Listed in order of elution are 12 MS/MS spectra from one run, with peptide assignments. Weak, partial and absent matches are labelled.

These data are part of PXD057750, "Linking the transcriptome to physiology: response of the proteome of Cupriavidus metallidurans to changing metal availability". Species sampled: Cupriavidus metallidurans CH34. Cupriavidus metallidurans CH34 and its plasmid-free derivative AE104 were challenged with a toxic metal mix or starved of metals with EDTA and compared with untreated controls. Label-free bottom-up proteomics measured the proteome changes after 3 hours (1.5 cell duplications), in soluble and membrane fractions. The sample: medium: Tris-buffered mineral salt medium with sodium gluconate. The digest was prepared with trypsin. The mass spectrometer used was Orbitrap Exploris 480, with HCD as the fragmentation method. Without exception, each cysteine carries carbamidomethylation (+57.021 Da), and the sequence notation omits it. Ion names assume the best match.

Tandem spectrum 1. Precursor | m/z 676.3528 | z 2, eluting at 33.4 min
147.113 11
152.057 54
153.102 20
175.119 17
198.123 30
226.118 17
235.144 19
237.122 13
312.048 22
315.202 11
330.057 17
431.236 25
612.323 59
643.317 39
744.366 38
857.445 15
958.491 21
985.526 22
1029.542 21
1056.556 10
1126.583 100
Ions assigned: none
Call: no reliable match

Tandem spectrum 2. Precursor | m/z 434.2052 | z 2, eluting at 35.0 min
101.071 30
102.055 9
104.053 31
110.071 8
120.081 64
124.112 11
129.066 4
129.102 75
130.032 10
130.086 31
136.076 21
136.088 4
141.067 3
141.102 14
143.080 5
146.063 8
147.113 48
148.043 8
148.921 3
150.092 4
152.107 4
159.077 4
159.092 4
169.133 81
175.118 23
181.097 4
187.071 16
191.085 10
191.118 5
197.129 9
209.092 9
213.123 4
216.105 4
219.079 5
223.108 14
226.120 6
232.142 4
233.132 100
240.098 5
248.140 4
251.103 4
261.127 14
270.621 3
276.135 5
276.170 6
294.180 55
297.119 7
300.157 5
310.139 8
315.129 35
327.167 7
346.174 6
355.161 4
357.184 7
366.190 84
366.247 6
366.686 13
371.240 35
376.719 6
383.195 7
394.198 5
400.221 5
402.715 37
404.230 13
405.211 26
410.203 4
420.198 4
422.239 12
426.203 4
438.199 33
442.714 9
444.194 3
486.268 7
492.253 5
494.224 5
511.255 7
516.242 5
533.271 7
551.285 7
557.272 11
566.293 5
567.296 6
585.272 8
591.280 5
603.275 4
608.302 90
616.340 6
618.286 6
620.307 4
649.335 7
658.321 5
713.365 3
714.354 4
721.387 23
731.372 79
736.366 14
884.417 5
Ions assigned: {"175.118": "y1", "371.240": "y3", "486.268": "y4", "649.335": "y5", "736.366": "y6", "219.079": "b2", "191.085": "a2", "104.053": "immonium M", "136.076": "immonium Y"}
Call: MSYDPVR (confidence 0.70)

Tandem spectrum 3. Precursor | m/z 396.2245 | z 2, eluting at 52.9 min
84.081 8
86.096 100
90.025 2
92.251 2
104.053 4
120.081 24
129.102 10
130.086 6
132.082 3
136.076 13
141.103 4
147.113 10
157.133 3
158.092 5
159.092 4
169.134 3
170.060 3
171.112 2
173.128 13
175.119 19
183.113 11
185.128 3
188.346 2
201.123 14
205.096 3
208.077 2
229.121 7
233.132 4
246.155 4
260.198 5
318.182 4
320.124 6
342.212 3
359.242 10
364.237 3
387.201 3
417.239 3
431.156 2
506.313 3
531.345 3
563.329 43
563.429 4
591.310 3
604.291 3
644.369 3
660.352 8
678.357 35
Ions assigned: {"175.119": "y1", "246.155": "y2", "359.242": "y3", "506.313": "y4", "563.329": "y5", "678.357": "y6", "229.121": "b2", "158.092": "y1-17", "342.212": "y3-17", "660.352": "y6-18", "201.123": "a2", "157.133": "int LA-28", "185.128": "int LA", "205.096": "int GF", "318.182": "int GFL", "320.124": "int DGF", "86.096": "immonium L/I", "120.081": "immonium F"}
Call: LDGFLAR (confidence 0.60); LDGFIAR (confidence 0.40)
These differ only by I and L, which have the same mass.

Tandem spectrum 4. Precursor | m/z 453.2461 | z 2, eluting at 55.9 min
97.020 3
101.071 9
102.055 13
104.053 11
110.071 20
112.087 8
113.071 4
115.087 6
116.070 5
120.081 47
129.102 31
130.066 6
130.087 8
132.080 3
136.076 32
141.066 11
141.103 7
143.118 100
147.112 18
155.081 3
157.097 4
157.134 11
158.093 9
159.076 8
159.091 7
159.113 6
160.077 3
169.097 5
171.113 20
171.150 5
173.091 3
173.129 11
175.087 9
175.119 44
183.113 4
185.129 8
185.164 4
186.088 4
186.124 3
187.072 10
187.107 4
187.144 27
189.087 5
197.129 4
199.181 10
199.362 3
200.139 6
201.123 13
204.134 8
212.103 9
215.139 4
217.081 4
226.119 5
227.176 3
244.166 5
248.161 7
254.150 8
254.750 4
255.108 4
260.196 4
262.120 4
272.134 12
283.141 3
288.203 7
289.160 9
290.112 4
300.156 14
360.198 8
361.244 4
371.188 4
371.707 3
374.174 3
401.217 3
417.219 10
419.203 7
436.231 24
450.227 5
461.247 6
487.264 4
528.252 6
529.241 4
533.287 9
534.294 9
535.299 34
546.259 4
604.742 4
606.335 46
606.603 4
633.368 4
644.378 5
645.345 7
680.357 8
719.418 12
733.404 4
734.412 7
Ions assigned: {"175.119": "y1", "289.160": "y2", "436.231": "y3", "535.299": "y4", "606.335": "y5", "719.418": "y6", "187.072": "b2", "300.156": "b3", "371.188": "b4", "158.093": "y1-17", "272.134": "y2-17", "419.203": "y3-17", "159.076": "a2", "112.087": "immonium R-17", "120.081": "immonium F"}
Call: ADLAVFNR (confidence 0.95)

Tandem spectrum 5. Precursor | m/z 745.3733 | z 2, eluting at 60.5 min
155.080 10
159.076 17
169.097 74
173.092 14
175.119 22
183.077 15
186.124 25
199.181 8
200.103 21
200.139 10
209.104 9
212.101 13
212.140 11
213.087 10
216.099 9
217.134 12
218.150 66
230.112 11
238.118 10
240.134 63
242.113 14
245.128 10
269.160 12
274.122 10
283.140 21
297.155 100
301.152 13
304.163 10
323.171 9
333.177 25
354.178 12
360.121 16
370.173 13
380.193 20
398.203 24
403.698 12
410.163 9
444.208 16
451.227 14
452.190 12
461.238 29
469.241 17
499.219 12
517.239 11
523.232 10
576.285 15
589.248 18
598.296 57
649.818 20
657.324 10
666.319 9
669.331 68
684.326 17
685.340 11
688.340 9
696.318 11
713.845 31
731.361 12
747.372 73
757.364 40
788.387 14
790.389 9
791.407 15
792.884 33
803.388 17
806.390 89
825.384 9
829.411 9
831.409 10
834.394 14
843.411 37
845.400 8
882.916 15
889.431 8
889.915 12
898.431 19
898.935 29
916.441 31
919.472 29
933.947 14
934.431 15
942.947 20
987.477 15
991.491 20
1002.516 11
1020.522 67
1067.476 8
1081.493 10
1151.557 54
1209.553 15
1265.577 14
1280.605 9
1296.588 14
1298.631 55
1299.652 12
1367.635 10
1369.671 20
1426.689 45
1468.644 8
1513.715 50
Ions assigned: none
Call: none found

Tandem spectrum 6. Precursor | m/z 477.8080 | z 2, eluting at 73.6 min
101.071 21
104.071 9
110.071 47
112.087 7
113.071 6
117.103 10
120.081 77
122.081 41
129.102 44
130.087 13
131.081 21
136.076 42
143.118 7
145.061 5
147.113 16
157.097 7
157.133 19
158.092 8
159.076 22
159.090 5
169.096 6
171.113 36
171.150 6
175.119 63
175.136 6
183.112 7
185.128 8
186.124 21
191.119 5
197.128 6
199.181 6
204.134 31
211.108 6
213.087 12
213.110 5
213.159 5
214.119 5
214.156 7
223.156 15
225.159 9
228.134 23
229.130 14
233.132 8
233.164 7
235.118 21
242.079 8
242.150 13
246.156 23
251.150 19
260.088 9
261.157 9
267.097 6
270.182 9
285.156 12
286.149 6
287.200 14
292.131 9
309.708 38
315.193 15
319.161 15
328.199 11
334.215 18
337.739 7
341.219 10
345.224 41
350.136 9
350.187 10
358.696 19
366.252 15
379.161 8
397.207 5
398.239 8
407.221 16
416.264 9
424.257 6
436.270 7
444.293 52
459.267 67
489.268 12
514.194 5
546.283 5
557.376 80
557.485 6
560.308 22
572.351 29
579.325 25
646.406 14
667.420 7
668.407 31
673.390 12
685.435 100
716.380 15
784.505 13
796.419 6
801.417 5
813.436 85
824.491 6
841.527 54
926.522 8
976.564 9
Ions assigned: {"175.119": "y1", "246.156": "y2", "345.224": "y3", "444.293": "y4", "557.376": "y5", "685.435": "y6", "784.505": "y7", "841.527": "y8", "171.113": "b2", "270.182": "b3", "398.239": "b4", "158.092": "y1-17", "229.130": "y2-17", "328.199": "y3-17", "668.407": "y6-17", "824.491": "y8-17", "143.118": "a2", "285.156": "int GVQ", "341.219": "int VQL", "101.071": "immonium Q", "112.087": "immonium R-17"}
Call: LGVQLVVAR (confidence 0.99)

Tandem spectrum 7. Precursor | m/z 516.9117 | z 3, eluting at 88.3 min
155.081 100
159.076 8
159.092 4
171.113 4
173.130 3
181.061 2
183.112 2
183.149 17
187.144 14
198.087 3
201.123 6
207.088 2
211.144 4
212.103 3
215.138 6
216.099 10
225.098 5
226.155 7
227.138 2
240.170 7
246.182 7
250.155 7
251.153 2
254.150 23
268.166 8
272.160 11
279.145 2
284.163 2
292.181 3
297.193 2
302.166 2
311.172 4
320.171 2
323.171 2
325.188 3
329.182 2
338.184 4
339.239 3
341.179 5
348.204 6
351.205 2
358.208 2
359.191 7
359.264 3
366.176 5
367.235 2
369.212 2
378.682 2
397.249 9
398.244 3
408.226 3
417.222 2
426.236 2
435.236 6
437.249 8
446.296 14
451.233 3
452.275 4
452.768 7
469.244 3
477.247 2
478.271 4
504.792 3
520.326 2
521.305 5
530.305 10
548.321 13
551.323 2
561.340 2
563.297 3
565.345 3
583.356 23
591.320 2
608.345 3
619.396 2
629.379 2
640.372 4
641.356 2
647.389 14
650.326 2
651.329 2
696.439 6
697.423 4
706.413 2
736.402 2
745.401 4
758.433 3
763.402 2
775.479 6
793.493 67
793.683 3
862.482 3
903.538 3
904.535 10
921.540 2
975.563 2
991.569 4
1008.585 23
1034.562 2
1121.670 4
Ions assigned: none
Call: no confident match
Some peaks fit a peptide that may have been co-isolated: GPLGTLSQPIHSLVK (3+), giving b2 155.081, y2 246.182, b3 268.166, b4 325.188, y3 359.264, b5 426.236, y4 446.296, y5 583.356, y6 696.439, y7 793.493, y9 1008.585, y10 1121.670

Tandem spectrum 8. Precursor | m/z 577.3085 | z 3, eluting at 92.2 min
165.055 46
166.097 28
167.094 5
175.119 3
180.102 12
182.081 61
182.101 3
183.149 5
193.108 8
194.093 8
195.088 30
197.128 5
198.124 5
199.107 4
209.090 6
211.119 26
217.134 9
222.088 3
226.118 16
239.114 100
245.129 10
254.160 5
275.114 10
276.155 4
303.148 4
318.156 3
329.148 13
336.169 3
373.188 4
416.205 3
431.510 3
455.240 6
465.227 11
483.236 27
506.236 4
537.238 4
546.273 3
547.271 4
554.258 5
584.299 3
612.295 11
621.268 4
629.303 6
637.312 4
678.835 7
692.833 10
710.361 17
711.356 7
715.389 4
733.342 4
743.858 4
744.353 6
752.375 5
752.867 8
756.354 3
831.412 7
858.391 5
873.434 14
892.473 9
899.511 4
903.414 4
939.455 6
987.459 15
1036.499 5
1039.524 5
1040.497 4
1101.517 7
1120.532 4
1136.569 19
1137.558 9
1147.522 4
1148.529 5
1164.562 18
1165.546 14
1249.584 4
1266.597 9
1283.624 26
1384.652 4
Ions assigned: none
Call: no reliable match

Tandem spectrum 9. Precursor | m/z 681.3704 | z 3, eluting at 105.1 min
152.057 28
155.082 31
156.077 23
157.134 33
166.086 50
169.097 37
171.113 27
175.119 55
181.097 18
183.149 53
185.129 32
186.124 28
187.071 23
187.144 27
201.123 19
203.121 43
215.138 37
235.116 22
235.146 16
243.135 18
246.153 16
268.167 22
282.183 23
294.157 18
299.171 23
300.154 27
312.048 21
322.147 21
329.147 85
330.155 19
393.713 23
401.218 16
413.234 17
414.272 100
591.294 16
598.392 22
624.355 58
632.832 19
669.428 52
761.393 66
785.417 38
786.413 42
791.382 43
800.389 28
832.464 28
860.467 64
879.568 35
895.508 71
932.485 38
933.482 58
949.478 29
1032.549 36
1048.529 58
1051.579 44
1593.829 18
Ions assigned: {"175.119": "y1", "246.153": "y2", "624.355": "y6", "895.508": "y9", "591.294": "b5", "761.393": "b7", "860.467": "b8", "1048.529": "b10", "832.464": "a8"}
Call: RADFTIGVMGVGTLGAHIAR (confidence 0.90)

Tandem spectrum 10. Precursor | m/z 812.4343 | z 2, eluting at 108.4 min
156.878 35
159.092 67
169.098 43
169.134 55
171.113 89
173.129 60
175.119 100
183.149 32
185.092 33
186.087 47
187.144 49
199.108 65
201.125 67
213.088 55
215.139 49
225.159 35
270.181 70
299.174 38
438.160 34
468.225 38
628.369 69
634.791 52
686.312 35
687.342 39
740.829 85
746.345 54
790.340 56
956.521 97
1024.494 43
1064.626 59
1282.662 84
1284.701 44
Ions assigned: none
Call: none found

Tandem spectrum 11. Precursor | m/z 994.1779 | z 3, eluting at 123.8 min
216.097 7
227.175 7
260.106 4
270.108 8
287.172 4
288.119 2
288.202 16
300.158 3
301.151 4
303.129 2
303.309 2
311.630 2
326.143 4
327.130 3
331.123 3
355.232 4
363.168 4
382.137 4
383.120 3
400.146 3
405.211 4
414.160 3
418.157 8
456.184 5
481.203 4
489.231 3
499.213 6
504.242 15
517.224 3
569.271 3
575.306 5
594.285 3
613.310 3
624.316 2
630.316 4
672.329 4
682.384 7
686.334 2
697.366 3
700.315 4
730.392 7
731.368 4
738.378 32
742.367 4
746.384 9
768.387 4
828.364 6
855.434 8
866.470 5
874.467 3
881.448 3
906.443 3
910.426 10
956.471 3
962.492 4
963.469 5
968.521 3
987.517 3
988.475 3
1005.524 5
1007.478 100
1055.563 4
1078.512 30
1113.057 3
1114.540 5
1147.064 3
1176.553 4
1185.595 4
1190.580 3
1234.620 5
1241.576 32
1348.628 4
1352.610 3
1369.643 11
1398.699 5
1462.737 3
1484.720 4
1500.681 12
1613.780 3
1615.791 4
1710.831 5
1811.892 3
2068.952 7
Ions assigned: none
Call: unknown

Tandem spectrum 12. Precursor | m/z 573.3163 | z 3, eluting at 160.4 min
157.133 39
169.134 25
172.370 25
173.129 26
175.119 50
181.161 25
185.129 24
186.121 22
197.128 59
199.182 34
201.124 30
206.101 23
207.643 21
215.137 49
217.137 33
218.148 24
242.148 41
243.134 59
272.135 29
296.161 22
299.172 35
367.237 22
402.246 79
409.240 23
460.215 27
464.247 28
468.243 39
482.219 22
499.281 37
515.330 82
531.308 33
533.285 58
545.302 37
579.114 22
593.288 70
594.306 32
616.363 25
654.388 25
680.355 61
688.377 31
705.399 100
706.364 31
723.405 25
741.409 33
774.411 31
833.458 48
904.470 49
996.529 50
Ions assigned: none
Call: none found